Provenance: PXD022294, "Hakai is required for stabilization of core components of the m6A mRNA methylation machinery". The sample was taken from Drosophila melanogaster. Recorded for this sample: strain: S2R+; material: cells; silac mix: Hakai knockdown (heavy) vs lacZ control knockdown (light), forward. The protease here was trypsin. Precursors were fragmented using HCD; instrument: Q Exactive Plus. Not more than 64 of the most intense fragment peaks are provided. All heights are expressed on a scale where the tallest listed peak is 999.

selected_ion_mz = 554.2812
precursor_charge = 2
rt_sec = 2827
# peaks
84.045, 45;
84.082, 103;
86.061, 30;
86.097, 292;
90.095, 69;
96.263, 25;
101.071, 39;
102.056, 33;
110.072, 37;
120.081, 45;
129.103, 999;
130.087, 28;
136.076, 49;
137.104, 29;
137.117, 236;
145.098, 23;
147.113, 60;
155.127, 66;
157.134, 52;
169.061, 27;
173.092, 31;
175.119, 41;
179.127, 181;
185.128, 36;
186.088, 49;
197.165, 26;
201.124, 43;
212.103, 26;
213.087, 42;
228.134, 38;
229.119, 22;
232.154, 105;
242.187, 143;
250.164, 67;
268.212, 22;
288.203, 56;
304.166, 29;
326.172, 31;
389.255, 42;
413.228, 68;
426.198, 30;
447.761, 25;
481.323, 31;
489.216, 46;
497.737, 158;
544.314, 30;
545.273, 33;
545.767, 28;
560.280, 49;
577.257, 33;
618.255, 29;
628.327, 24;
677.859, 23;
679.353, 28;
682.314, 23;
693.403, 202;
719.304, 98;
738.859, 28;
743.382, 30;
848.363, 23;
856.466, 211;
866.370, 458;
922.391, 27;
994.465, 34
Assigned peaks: y1 (147.113) | y3 (489.216) | y4 (618.255) | y5 (719.304) | y6 (866.370) | y7 (994.465) | y7^2 (497.737) | b2 (242.187) | b3 (389.255) | y1-H2O (129.103) | y1-NH3 (130.087) | y6-H2O (848.363) | parent-H2O^2 (545.273) | parent-NH3^2 (545.767) | immonium E-H2O (84.045) | immonium K-NH3 (84.082) | immonium L/I (86.097) | immonium E (102.056) | immonium F (120.081)
Candidate: LKFTEC(+125.05)NK (prob. 99%)
Mods: N-ethylmaleimide on C6
Theoretical neutral mass: 1106.5430 Da
Intensity explained: 53%
Taxon: Drosophila melanogaster
Observed mass: 1106.548 Da